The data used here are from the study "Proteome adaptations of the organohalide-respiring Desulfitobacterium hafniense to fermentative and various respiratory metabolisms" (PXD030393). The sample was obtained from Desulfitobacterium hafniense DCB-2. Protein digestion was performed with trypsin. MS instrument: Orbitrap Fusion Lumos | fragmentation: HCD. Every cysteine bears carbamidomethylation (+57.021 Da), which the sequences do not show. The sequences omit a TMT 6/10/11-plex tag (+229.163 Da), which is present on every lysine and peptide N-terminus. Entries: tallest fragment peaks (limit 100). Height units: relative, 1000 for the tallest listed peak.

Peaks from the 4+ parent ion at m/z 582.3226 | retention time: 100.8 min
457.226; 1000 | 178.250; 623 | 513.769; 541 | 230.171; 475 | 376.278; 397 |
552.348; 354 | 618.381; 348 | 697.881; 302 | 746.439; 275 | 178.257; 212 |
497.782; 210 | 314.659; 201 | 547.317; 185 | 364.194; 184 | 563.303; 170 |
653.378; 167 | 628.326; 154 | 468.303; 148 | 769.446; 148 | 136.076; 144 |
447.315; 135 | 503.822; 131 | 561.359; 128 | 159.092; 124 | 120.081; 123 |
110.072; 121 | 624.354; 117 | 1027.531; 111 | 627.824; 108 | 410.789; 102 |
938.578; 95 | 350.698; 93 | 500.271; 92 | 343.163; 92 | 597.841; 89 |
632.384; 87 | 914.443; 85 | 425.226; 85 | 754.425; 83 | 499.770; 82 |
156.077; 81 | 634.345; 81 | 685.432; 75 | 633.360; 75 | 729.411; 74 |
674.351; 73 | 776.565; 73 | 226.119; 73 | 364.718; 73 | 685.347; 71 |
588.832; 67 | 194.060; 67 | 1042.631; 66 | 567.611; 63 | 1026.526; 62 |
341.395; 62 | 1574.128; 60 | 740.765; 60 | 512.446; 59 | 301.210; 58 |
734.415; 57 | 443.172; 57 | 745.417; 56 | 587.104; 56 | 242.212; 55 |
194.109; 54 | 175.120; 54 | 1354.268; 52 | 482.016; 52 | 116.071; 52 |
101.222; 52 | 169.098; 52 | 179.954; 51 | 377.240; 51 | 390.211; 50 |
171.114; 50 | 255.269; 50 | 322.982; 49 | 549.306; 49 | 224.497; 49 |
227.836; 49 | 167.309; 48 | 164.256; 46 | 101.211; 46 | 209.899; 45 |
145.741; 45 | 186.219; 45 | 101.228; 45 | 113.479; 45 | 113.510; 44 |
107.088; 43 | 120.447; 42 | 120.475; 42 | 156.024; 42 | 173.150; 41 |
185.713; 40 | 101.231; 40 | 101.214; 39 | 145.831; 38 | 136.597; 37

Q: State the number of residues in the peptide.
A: The peptide is 17 residues long.

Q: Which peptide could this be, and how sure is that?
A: M[Oxidation]HNVADLVENVIQGNAK
ID confidence: 0.99
Next best: none

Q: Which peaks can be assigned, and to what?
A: 110.072 is imm. H; 230.171 is cleaved tag; 314.659 is b3^2; 343.163 is internal VEN; 364.194 is b4^2; 376.278 is y1; 447.315 is y2; 457.226 is b6^2; 513.769 is b7^2; 561.359 is y3; 563.303 is b8^2; 618.381 is y4; 627.824 is b9^2; 628.326 is b9^2 13C; 729.411 is y5-NH3; 734.415 is b5-CH4SO; 746.439 is y5; 1026.526 is b7